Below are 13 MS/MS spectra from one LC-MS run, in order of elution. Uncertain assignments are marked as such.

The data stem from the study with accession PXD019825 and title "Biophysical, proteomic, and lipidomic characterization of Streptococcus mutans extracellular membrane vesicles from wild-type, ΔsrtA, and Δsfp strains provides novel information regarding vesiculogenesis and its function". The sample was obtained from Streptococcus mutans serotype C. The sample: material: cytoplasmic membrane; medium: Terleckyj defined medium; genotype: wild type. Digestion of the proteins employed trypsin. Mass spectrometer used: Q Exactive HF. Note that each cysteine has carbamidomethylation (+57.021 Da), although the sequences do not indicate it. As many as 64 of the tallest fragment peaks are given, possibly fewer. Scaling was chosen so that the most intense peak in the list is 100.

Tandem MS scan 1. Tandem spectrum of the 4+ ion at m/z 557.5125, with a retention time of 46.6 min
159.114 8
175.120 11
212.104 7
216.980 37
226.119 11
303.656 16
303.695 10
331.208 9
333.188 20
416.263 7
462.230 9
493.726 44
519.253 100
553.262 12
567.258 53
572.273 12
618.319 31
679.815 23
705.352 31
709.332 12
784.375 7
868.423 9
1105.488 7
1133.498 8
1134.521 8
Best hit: RFMHHYNFPQYSVGETGR isolated at M+1
Reliability: 99%
Backbone bonds with an ion: 11 of 17
Order not fixed by the main ion series: R1-H4, Y6-N7, P9-Q10, T16-G17
Peak labels: 175.120 y1, 333.188 y3, 462.230 y4, 519.253 y5, 618.319 y6, 705.352 y7, 868.423 y8, 572.273 b4, 709.332 b5, 493.726 b7(2+), 1133.498 b8, 567.258 b8(2+), 679.815 b10(2+), 226.119 internal PQ

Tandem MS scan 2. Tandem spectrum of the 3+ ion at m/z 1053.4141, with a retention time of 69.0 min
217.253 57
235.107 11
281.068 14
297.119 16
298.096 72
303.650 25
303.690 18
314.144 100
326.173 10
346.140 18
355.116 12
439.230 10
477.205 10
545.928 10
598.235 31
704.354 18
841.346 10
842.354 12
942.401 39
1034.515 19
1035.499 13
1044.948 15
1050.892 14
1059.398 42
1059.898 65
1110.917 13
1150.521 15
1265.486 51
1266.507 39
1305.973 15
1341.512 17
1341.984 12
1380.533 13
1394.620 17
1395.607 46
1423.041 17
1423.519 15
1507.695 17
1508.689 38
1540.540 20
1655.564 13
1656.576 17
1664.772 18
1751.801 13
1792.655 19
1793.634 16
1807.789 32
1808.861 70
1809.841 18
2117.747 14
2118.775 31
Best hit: not identified

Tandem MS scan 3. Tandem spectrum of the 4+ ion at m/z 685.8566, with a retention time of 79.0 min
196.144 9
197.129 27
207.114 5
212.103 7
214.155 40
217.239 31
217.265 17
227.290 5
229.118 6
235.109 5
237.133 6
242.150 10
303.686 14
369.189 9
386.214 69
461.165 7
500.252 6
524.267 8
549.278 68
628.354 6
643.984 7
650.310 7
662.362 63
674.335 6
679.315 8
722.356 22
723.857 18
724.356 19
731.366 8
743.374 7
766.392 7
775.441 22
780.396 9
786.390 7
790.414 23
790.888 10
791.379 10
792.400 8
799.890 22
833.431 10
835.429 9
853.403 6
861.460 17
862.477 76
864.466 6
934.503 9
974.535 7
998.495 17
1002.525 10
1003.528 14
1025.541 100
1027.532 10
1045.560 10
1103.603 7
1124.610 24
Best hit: QITEGHALGIHSFSHVYSLLYPNR isolated at M+1
Reliability: 90%
Backbone bonds with an ion: 8 of 23
Order not fixed by the main ion series: Q1-I2, T3-H15, P22-R24
Peak labels: 386.214 y3, 549.278 y4, 662.362 y5, 775.441 y6, 862.477 y7, 1025.541 y8, 1124.610 y9, 833.431 y22(3+), 242.150 b2, 1003.528 b10-NH3, 731.366 b14-NH3(2+), 799.890 b15-NH3(2+), 214.155 a2, 207.114 internal SF-CO, 212.103 internal PN, 235.109 internal SF, 237.133 internal HV

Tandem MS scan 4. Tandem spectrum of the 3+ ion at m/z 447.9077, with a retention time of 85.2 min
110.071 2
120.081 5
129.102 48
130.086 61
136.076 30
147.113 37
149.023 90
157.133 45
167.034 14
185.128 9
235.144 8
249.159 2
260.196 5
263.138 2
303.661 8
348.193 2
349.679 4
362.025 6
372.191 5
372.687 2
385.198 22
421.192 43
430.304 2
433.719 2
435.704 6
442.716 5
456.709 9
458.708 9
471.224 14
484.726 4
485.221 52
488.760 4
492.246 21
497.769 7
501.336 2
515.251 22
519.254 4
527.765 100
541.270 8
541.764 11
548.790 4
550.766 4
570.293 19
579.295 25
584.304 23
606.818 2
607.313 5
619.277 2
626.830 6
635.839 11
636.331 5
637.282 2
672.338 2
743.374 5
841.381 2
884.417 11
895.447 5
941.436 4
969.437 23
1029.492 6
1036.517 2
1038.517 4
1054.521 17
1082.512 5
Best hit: ALYVLQDAGLIK, carrying a calcium ion in place of two protons (+37.947 Da) at an undetermined site
Reliability: 90%
Peak labels: 147.113 y1, 260.196 y2, 430.304 y4, 501.336 y5, 895.447 y8, 497.769 y9(2+), 579.295 y10(2+), 635.839 y11(2+), 185.128 b2, 348.193 b3, 841.381 b7, 969.437 b9, 1082.512 b10, 129.102 y1-H2O, 130.086 y1-NH3, 637.282 y6-NH3, 488.760 y9-H2O(2+), 570.293 y10-H2O(2+), 626.830 y11-H2O(2+), 157.133 a2, 941.436 a9, 1054.521 a10, 136.076 imm(Y)

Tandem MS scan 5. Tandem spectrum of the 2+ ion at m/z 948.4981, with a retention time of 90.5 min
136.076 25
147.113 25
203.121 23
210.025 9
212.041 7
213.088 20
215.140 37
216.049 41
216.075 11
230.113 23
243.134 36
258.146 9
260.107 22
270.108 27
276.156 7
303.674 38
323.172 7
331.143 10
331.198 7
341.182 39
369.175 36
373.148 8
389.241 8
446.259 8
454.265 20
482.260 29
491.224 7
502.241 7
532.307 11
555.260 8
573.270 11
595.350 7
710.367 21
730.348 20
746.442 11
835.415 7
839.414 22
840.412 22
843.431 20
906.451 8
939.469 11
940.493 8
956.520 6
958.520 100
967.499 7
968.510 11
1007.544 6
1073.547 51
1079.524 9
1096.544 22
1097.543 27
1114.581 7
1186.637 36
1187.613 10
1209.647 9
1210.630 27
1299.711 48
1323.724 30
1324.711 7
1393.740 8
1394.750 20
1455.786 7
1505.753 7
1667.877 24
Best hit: ELMQALIEKGEYTLEK isolated at M+1
Reliability: 98%
Backbone bonds with an ion: 10 of 15
Order not fixed by the main ion series: E1-L2, M3-Q4, G10-T13
Peak labels: 147.113 y1, 276.156 y2, 389.241 y3, 839.414 y7, 967.499 y8, 1096.544 y9, 1209.647 y10, 1393.740 y12, 243.134 b2, 502.241 b4, 573.270 b5, 258.146 y2-H2O, 1079.524 y9-NH3, 555.260 b5-H2O, 215.140 a2, 939.469 parent-NH3(2+), 331.143 internal MQA, 136.076 imm(Y), 840.412 y7 isotope, 968.510 y8 isotope, 1097.543 y9 isotope, 1394.750 y12 isotope

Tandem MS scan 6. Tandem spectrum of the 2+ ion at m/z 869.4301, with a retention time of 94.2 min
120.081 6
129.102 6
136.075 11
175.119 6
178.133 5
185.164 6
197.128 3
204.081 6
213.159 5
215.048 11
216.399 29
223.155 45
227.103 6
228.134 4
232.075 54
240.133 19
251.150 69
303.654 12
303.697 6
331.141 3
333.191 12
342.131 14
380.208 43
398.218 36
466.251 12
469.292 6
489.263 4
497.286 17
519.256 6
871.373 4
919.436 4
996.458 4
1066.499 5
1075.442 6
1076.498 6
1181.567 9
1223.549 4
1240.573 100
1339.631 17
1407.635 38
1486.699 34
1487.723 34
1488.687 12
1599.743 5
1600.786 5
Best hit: HLFVPFFGSSEWQR isolated at M+1
Reliability: 90%
Backbone bonds with an ion: 5 of 13
Order not fixed by the main ion series: H1-L2, P5-F6, F7-Q13
Peak labels: 175.119 y1, 996.458 y8, 1240.573 y10, 1339.631 y11, 1486.699 y12, 251.150 b2, 398.218 b3, 497.286 b4, 1223.549 y10-NH3, 380.208 b3-H2O, 223.155 a2, 469.292 a4, 197.128 internal VP, 120.081 imm(F)

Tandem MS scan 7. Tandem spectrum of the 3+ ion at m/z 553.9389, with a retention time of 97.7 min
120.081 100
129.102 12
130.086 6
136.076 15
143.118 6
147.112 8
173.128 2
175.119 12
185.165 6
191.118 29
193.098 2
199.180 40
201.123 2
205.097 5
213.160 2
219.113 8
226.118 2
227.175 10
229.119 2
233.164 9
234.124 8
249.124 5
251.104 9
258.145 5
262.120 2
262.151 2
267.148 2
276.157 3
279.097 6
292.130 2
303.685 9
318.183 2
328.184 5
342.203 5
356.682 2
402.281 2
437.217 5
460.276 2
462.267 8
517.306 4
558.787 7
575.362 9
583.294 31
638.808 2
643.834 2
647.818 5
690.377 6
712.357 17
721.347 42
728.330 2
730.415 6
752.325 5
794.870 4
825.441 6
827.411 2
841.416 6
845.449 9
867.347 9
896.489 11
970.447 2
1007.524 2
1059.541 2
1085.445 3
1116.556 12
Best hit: AFFEPQLDDLSISR and a sodium ion in place of a proton (+21.982 Da), position not fixed by the fragments
Reliability: 90%
Peak labels: 175.119 y1, 262.151 y2, 462.267 y4, 712.357 y6, 356.682 y6(2+), 583.294 y10(2+), 647.818 y11(2+), 721.347 y12(2+), 794.870 y13(2+), 219.113 b2, 1085.445 b9, 638.808 y11-H2O(2+), 191.118 a2, 173.128 internal LS-CO, 201.123 internal LS, 226.118 internal PQ, 229.119 internal LD, 120.081 imm(F)

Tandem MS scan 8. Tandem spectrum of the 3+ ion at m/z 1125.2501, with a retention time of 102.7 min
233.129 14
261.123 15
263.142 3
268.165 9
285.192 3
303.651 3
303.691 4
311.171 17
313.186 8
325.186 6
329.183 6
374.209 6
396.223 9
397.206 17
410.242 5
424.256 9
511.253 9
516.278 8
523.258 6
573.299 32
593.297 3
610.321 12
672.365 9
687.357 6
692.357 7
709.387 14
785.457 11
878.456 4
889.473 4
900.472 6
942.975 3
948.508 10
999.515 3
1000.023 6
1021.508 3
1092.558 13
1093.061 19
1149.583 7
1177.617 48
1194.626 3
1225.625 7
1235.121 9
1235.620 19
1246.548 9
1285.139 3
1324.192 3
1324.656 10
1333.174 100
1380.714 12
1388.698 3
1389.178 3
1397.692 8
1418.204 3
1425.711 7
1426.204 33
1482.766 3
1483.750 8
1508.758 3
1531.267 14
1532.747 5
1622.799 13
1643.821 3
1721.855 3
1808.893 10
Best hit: VVNPLGQ[Deamidated]PVDGLGEIETTATRPVEAAAPGVMQR
Reliability: 90%
Precursor mass error: -1.9 ppm
Backbone bonds with an ion: 15 of 32
Order not fixed by the main ion series: V1-N3, P8-V9, G11-L12, G13-E14, T17-A19, T20-R21, P22-E24, P28-R33
Peak labels: 687.357 y6, 900.472 y9, 1225.625 y12, 1482.766 y14, 878.456 y17(2+), 942.975 y18(2+), 999.515 y19(2+), 1092.558 y21(2+), 1177.617 y23(2+), 1235.121 y24(2+), 1333.174 y26(2+), 1397.692 y27(2+), 1426.204 y28(2+), 1531.267 y30(2+), 313.186 b3, 410.242 b4, 709.387 b7, 1324.192 y26-H2O(2+), 1324.656 y26-NH3(2+), 1388.698 y27-H2O(2+), 1389.178 y27-NH3(2+), 692.357 b7-NH3, 285.192 a3, 268.165 internal PLG, 311.171 internal VNP, 325.186 internal NPL, 397.206 internal PLGQ[Deamidated], 424.256 internal VNPL, 1000.023 y19(2+) isotope, 1093.061 y21(2+) isotope, 1235.620 y24(2+) isotope

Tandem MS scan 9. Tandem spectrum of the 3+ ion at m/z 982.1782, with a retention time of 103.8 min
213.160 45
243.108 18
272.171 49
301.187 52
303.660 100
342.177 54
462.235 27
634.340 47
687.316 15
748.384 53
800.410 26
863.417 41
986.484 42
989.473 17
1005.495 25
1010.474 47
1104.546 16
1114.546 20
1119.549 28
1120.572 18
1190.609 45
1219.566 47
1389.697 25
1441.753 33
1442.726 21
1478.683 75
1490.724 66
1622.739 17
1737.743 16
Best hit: KVSDEQLWQVLDIAQASDFVNQKPGK isolated at M+1
Reliability: 90%
Backbone bonds with an ion: 8 of 25
Order not fixed by the main ion series: K1-Q6, V10-D12, A14-Q15, A16-K23, P24-K26
Peak labels: 301.187 y3, 1190.609 y11, 1389.697 y13, 687.316 b6, 800.410 b7, 986.484 b8, 1114.546 b9, 1441.753 b12, 1120.572 y20-NH3(2+), 1005.495 b18-NH3(2+), 342.177 internal VNQ

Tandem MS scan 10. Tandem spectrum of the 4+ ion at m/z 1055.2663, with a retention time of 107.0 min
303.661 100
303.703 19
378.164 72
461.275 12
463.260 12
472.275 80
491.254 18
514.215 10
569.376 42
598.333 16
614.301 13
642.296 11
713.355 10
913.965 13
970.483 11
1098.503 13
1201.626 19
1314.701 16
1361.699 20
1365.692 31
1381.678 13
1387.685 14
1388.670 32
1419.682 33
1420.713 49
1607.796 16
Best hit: GAFTQHIEESLRQESLIQSFNAQDQFIHTFDHLNSK isolated at M+2
Reliability: 35%
Not ruled out: GAFTQHIEESLRQESLIQSFN[Deamidated]AQDQFIHTFDHLNSK isolated at M+1 (10%); something else (55%)
A deamidated peptide is hard to tell from a heavier isotope of the unmodified one.
Peak labels for the leading candidate: 461.275 y4, 598.333 y5, 713.355 y6, 642.296 b6, 913.965 b16(2+), 970.483 b17(2+), 614.301 a6

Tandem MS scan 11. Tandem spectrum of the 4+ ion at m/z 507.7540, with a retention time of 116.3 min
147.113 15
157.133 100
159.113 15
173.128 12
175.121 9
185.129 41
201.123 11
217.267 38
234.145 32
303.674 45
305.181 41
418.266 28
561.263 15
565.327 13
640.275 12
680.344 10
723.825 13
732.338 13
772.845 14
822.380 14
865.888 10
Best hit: AILSVLDDQQVQDFLASK plus a calcium ion in place of two protons (+37.947 Da), site not determined
Reliability: 90%
Peak labels: 147.113 y1, 234.145 y2, 305.181 y3, 418.266 y4, 565.327 y5, 772.845 y13(2+), 822.380 y14(2+), 865.888 y15(2+), 185.129 b2, 201.123 y4-NH3(2+), 157.133 a2

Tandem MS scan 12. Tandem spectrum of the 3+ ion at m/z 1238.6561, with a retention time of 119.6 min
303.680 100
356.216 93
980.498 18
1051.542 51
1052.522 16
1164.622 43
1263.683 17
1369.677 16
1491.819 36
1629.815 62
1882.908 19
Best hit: LELVPVTTQTREPLMDNGQVDLVIATYTITPER isolated at M+1
Reliability: 60%
Not ruled out: something else (40%)
Peak labels: 980.498 y8, 1051.542 y9, 1164.622 y10, 1263.683 y11, 1491.819 y13, 1629.815 y29(2+), 356.216 b3

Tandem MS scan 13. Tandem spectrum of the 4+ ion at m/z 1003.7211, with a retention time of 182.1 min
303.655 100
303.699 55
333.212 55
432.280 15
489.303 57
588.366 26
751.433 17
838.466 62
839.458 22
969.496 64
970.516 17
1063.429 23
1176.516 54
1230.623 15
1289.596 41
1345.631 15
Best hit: AKEAFDDN[Deamidated]GNIINQGTVDFLETCLDNFMSYVGVVSK
Reliability: 60%
Not ruled out: AKEAFDDNGN[Deamidated]IINQGTVDFLETCLDNFMSYVGVVSK (20%); something else (20%)
The peaks do not settle the modification site.
Peak labels for the leading candidate: 333.212 y3, 432.280 y4, 489.303 y5, 588.366 y6, 751.433 y7, 838.466 y8, 969.496 y9, 1230.623 y11, 1345.631 y12, 1063.429 b10, 1176.516 b11, 1289.596 b12